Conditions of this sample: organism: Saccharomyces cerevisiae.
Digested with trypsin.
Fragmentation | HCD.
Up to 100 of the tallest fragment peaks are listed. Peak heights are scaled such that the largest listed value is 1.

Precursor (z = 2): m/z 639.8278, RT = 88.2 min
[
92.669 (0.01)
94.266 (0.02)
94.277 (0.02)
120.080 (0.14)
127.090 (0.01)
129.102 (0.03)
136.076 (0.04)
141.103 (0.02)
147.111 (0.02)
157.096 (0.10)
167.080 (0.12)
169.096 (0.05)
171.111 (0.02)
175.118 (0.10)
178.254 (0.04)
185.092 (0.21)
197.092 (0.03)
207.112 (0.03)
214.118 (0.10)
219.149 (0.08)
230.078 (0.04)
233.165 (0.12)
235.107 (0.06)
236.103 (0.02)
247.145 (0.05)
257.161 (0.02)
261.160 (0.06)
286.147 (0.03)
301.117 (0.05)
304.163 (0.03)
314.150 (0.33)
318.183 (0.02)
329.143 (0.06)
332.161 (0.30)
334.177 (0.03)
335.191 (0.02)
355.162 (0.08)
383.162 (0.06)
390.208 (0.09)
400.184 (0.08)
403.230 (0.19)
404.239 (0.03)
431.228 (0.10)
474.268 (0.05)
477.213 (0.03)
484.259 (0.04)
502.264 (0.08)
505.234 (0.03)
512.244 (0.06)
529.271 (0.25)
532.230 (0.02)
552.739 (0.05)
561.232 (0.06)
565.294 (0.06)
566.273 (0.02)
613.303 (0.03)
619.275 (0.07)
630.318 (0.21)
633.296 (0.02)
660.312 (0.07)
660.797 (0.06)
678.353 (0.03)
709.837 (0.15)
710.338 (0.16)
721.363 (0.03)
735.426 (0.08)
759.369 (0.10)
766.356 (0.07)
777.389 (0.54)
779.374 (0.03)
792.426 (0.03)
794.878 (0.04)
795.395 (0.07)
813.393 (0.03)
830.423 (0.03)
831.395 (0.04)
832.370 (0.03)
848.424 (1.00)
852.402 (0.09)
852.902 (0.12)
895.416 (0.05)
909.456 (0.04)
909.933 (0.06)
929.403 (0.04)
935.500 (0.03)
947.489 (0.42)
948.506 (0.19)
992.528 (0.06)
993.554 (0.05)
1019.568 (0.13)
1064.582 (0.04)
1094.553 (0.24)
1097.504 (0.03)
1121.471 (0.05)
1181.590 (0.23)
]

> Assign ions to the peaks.
y1 +R = 175.118; y2 +E = 304.163; y4 +PQ = 529.271; y5 +T = 630.318; y6 +F = 777.389; y7 +A = 848.424; y8 +V = 947.489; y9 +F = 1094.553; y10 +S = 1181.590; b2 +PS = 185.092; b3 +F = 332.161; b4 +V = 431.228; b5 +A = 502.264; y2-H2O = 286.147; y4-NH3 = 512.244; y6-H2O = 759.369; y7-NH3 = 831.395; b2-H2O = 167.080; b3-H2O = 314.150; b5-H2O = 484.259; a2 = 157.096; a4 = 403.230; a5 = 474.268; int. VA = 171.111; int. SF-CO = 207.112; int. FV-CO = 219.149; int. SF = 235.107; int. FV = 247.145; int. FVA = 318.183; int. SFV = 334.177; int. PQE = 355.162; imm(F) = 120.080

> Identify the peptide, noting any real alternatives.
* PSFVAFTPQER | 99%